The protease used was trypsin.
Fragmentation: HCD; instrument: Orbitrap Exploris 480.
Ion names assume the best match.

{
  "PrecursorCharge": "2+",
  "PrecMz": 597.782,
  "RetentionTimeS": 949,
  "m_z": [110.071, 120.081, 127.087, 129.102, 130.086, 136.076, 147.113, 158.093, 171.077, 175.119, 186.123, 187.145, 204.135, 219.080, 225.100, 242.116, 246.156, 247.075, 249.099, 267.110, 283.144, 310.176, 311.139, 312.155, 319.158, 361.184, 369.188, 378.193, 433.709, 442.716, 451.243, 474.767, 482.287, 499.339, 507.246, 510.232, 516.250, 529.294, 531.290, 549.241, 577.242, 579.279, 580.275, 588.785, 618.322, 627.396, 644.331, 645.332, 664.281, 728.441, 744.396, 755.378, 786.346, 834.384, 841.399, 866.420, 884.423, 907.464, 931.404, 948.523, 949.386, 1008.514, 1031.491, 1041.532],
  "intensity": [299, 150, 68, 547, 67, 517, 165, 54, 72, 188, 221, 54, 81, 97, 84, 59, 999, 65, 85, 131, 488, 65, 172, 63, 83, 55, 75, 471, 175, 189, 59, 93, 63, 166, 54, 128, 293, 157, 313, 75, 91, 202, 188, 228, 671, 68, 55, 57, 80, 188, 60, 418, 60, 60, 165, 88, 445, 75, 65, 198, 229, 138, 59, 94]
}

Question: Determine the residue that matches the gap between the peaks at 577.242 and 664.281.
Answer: Peak-to-peak difference 87.039; matches serine (S), residue mass 87.032.

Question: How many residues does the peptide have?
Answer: The peptide is 10 residues long.

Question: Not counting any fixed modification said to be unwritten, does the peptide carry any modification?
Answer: No, there is none to report.

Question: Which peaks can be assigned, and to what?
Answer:
* 175.119 = y1+
* 246.156 = y2+
* 361.184 = y3+
* 531.290 = y5+
* 618.322 = y6+
* 755.378 = y7+
* 378.193 = y7++
* 884.423 = y8+
* 442.716 = y8++
* 1031.491 = y9+
* 516.250 = y9++
* 311.139 = b2+
* 577.242 = b4+
* 664.281 = b5+
* 834.384 = b7+
* 158.093 = y1-NH3+
* 369.188 = y7-H2O++
* 866.420 = y8-H2O+
* 433.709 = y8-H2O++
* 507.246 = y9-H2O++
* 931.404 = b8-H2O+
* 283.144 = a2+
* 225.100 = HS internal
* 249.099 = EH-H2O internal
* 267.110 = EH internal
* 110.071 = imm(H)
* 120.081 = imm(F)
* 136.076 = imm(Y)

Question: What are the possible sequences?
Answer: YFEHSGIDAR (prob. 99%)

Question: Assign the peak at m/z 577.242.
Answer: That peak, m/z 577.242, is b4+: the first 4 residues (YFEH), charge 1+.

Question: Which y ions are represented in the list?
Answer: y1, y2, y3, y5, y6, y7, y8 and y9.